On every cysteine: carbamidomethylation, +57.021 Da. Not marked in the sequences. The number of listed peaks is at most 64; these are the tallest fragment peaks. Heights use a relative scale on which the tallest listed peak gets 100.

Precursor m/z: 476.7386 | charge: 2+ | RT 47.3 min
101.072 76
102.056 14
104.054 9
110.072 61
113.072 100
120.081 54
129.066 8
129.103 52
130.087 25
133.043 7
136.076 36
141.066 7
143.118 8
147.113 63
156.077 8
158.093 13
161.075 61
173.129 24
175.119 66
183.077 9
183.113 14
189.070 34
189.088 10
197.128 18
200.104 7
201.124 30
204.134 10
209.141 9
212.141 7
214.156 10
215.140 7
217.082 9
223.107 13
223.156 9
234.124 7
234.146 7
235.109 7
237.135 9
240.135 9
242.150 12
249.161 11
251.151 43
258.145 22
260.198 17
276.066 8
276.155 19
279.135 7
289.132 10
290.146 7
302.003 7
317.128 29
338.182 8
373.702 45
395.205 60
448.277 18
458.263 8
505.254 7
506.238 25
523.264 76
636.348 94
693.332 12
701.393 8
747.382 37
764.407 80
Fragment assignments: 175.119 y1, 338.182 y2, 395.205 y3, 523.264 y4, 636.348 y5, 764.407 y6, 189.070 b2, 317.128 b3, 158.093 y1-NH3, 505.254 y4-H2O, 506.238 y4-NH3, 747.382 y6-NH3, 161.075 a2, 289.132 a3, 101.072 imm. Q, 104.054 imm. M, 136.076 imm. Y
Best match: GMQLQGYR (prob. 0.99)
Modified residues: none; Molecular formula: C40H65N13O12S; Precursor error: +3.2 ppm; From protein: Aspartate aminotransferase, mitochondrial (GOT2, P00505); Protein positions: 173-180

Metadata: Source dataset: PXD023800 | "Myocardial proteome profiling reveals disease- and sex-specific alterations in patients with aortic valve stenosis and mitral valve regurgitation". Sample: Homo sapiens. Cleavage enzyme: trypsin. Fragmentation | HCD.